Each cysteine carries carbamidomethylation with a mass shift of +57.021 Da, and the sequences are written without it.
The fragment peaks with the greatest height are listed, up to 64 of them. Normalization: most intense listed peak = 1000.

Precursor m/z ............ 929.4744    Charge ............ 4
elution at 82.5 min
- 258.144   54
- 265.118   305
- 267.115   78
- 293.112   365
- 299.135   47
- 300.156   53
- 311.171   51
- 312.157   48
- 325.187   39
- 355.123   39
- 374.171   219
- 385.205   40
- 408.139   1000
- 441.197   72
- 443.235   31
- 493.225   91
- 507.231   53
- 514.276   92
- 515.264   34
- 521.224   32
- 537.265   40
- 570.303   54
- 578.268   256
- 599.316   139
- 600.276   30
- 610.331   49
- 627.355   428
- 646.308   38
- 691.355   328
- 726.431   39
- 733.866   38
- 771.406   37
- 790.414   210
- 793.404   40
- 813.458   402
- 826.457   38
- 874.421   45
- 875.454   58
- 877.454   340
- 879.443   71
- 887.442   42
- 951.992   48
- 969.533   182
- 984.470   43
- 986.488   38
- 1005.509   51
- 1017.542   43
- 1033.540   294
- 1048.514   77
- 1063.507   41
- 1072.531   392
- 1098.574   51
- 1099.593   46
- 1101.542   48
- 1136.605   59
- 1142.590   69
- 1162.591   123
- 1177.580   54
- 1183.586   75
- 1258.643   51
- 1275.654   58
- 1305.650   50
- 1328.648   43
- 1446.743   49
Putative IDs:
1. YEDIPEFPVSTVEGHAGQLVLGTLEGVSVIAM[Oxidation]QGR (90%)
PTMs: oxidation on M32 | Precursor mass error: +2.0 ppm | Bonds covered: 11 of 34 | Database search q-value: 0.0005 | Measured neutral mass: 3713.868 Da | Order not fixed by the main ion series: Y1-E2, P5-T23, G26-V27, M32-R35
Matched peaks: 408.139 (b3), 627.355 (y6-CH4SO), 813.458 (y8-CH4SO), 293.112 (b2), 877.454 (y8), 691.355 (y6), 265.118 (a2), 1033.540 (y10), 578.268 (y5), 374.171 (internal PEF), 790.414 (y7), 1162.591 (y11), 493.225 (a4), 1275.654 (y12), 507.231 (y4), 300.156 (internal LEG), 1258.643 (y12-NH3), 385.205 (internal PVST), 521.224 (b4), 443.235 (y4-CH4SO)

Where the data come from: The sample: organism: Bacillus sp. The enzyme used for digestion was trypsin.